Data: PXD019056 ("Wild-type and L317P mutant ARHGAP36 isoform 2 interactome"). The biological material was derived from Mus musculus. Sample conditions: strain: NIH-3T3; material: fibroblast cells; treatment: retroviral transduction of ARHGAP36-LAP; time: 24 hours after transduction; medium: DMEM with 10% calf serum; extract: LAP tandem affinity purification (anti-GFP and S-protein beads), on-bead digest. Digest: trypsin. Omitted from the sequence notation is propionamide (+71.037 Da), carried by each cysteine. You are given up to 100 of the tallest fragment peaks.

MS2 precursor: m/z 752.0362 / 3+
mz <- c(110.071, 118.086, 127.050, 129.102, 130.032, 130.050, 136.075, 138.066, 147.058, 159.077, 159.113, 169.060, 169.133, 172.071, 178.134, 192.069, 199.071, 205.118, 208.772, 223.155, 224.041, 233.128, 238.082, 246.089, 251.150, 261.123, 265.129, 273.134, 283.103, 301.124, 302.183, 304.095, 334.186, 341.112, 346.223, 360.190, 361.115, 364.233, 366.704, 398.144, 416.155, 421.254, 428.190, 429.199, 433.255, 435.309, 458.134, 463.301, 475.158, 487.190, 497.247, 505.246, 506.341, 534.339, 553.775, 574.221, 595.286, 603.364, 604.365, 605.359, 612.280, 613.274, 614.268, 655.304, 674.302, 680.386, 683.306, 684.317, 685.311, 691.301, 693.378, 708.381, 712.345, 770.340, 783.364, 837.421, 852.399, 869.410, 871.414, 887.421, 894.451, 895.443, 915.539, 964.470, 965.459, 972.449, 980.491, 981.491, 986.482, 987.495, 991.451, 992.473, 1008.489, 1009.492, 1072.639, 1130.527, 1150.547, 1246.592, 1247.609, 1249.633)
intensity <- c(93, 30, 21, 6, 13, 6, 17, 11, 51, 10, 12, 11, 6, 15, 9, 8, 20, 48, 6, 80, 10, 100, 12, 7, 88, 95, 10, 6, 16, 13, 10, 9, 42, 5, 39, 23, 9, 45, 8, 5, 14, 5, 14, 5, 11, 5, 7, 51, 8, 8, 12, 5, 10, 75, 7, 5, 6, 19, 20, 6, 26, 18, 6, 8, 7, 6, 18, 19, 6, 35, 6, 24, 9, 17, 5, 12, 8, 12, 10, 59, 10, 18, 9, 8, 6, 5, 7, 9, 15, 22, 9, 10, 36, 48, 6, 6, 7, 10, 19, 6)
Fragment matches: 118.086 -> y1, 205.118 -> y2, 691.301 -> y6, 887.421 -> y8, 986.482 -> y9, 1246.592 -> y11, 251.150 -> b2, 364.233 -> b3, 463.301 -> b4, 534.339 -> b5, 708.381 -> b6, 837.421 -> b7, 894.451 -> b8, 1008.489 -> b9, 869.410 -> y8-H2O, 346.223 -> b3-H2O, 991.451 -> b9-NH3, 223.155 -> a2, 435.309 -> a4, 506.341 -> a5, 680.386 -> a6, 980.491 -> a9, 159.077 -> AS internal, 172.071 -> GN internal, 233.128 -> PY-CO internal, 246.089 -> AC internal, 261.123 -> PY internal, 304.095 -> CE internal, 360.190 -> PYV internal, 361.115 -> CEG internal, 416.155 -> H[+15.9949]FD internal, 475.158 -> CEGN internal, 487.190 -> H[+15.9949]FDA internal, 497.247 -> PVH[+15.9949]F internal, 110.071 -> imm. H, 136.075 -> imm. Y, 981.491 -> a9 iso1
Candidate: HIIVACEGNPYVPVH[+15.9949]FDASV
Certainty: moderate